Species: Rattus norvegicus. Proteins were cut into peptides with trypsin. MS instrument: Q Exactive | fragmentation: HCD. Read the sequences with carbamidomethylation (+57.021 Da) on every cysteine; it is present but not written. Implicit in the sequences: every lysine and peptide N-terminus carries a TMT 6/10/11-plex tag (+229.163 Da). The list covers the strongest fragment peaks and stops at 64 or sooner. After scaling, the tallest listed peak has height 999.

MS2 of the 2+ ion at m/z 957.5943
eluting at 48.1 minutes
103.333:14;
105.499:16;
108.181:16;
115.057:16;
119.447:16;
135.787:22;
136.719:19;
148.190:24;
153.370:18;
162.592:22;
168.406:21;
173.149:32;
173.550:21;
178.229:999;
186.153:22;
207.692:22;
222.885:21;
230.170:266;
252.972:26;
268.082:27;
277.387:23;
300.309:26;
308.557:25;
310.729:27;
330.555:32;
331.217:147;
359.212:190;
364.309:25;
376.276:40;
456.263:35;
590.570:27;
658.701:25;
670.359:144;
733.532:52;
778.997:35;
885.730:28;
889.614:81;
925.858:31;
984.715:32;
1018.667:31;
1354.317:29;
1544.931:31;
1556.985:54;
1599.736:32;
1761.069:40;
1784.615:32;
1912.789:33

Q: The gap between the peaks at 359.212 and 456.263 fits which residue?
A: Peak-to-peak difference 97.051; matches proline (P), residue mass 97.053.

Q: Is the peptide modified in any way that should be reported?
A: The answer is no.

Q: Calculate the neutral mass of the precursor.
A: First m/z − 1.00728, then × 2: 1913.174 Da.

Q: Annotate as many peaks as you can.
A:
  376.28 y1
  733.53 y2
  889.61 y4
  1018.67 y5
  359.21 b1
  456.26 b2
  670.36 b4
  331.22 a1
  230.17 tag ion

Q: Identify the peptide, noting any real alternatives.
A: EPVDIIEGVKK
Est. probability: 99%

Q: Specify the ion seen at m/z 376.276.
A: The ion at m/z 376.276 is y1, corresponding to the last residue (K), charge 1+.

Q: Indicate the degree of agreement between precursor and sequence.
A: Compared with the calculated m/z (957.5976), the error amounts to -3.4 ppm.